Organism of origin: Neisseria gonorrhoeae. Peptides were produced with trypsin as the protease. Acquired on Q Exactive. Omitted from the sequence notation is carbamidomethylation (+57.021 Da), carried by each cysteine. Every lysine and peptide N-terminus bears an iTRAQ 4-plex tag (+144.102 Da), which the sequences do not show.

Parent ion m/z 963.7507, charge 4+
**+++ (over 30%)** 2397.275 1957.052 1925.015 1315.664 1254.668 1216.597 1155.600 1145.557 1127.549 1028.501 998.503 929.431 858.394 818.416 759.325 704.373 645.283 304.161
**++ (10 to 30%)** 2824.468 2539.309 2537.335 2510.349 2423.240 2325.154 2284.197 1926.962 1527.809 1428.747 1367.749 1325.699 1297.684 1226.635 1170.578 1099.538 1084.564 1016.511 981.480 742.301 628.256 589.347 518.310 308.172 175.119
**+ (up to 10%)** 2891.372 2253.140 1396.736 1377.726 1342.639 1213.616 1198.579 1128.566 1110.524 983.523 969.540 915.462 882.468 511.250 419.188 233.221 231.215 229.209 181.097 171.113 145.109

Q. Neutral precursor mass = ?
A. M = (m/z − 1.00728) × 4 = 3850.974 Da.

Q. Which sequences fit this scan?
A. YPLADNPTEAVIVATTRPETLLGDAAVAVNPEDER
Conf.: very strong
Other possibilities: none

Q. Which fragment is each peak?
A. 145.11: intact tag; 171.11: AV internal; 175.12: y1; 304.16: y2; 308.17: b1; 419.19: y3; 511.25: PLADN internal; 518.31: b3; 589.35: b4; 628.26: y5-NH3; 645.28: y5; 704.37: b5; 742.30: y6-NH3; 759.33: y6; 818.42: b6; 858.39: y7; 915.46: b7; 929.43: y8; 998.50: b8-H2O; 1016.51: b8; 1028.50: y9; 1099.54: y10; 1145.56: b9; 1170.58: y11; 1198.58: b10-H2O; 1216.60: b10; 1315.66: b11; 1428.75: b12; 1527.81: b13; 1957.05: b17; 2284.20: b20; 2325.15: y22; 2397.28: b21; 2510.35: b22; 2537.34: y24; 2824.47: b26

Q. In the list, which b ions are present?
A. b1, b3, b4, b5, b6, b7, b8, b9, b10, b11, b12, b13, b17, b20, b21, b22 and b26.

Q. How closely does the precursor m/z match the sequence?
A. A theoretical m/z of 963.7500 puts the error at +0.7 ppm.

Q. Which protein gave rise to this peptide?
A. Valine--tRNA ligase (valS, Q5F5W0), residues 201 to 235.

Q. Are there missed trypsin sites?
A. Missed cleavages: none.